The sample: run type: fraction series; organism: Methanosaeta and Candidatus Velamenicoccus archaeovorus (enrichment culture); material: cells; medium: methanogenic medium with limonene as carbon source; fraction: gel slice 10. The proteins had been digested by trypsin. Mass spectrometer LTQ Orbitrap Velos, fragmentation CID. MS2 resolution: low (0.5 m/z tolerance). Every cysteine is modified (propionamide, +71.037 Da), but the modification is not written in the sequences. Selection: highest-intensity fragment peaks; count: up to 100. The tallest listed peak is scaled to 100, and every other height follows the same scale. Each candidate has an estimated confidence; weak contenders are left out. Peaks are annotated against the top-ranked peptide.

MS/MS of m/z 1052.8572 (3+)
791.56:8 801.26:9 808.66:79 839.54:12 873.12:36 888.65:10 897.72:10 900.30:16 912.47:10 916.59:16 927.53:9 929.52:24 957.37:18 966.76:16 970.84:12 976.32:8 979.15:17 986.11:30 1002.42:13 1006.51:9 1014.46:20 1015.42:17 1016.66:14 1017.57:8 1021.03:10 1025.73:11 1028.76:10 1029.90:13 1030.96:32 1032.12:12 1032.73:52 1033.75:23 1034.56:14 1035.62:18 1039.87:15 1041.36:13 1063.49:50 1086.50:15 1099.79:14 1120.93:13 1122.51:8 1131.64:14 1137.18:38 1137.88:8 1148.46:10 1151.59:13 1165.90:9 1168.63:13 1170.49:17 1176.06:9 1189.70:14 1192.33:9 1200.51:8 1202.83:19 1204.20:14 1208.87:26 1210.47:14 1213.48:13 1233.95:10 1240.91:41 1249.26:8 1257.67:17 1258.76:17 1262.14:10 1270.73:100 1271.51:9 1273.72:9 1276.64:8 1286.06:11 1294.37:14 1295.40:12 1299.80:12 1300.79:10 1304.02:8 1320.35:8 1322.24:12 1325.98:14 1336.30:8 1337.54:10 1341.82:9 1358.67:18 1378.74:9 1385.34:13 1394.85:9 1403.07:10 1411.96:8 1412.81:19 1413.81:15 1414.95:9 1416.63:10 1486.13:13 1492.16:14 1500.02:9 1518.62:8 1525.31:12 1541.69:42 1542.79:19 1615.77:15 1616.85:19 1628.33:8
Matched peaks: 808.66 = y14++ | 873.12 = y15++ | 916.59 = y8 | 929.52 = y16++ | 979.15 = y17++ | 1014.46 = y18++ or b10-H2O | 1032.73 = b10 | 1033.75 = b10 isotope | 1063.49 = y19++ | 1148.46 = y21++ | 1200.51 = b12 | 1240.91 = y23++ | 1257.67 = y11 | 1270.73 = b24++ | 1299.80 = b13 | 1300.79 = b13 isotope | 1320.35 = b25++ | 1322.24 = y24++ | 1412.81 = b14 | 1413.81 = b14 isotope | 1518.62 = y13 | 1541.69 = b15 | 1542.79 = b15 isotope | 1615.77 = y14 | 1616.85 = y14 isotope
Putative peptide: AEEIAYGQGLPAVIEPNM(ox)PMIDAIVEDVR, 80%; AEEIAYGQGLPAVIEPNMPM(ox)IDAIVEDVR, 15%
The site of the modification is ambiguous.